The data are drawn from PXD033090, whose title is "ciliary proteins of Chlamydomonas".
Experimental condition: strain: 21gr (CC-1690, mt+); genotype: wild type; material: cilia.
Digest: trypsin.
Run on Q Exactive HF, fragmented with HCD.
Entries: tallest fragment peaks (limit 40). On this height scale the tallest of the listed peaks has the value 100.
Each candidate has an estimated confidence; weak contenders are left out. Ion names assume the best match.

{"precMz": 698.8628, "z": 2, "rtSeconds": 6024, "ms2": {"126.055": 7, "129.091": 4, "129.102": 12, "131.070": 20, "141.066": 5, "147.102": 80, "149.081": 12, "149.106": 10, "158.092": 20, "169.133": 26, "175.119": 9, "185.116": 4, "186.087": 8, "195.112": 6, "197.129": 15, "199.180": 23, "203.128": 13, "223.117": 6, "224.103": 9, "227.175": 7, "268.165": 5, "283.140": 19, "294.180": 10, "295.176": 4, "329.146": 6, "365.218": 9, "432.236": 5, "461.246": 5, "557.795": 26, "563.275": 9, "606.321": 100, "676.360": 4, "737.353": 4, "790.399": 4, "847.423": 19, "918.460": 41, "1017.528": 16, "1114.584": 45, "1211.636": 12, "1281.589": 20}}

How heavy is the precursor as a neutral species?
(m/z − 1.00728) × 2 = 1395.711 Da.

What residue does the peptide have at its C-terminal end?
Arginine (R).

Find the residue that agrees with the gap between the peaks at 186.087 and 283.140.
A gap of 97.053 fits proline (P), residue mass 97.053.

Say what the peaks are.
a2: 158.092
internal-PV-CO: 169.133
y1: 175.119
b2: 186.087
internal-PP: 195.112
internal-PV: 197.129
internal-PVA: 268.165
b3: 283.140
internal-PPV: 294.180
internal-APPV: 365.218
y3: 432.236
b5-H2O: 461.246
y10²⁺: 557.795
y4: 563.275
y11²⁺: 606.321
y5: 676.360
y6: 790.399
y7: 847.423
y8: 918.460
y9: 1017.528
y10: 1114.584
y11: 1211.636

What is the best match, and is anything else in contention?
NAPPVAGNIMWAR (confidence 99%)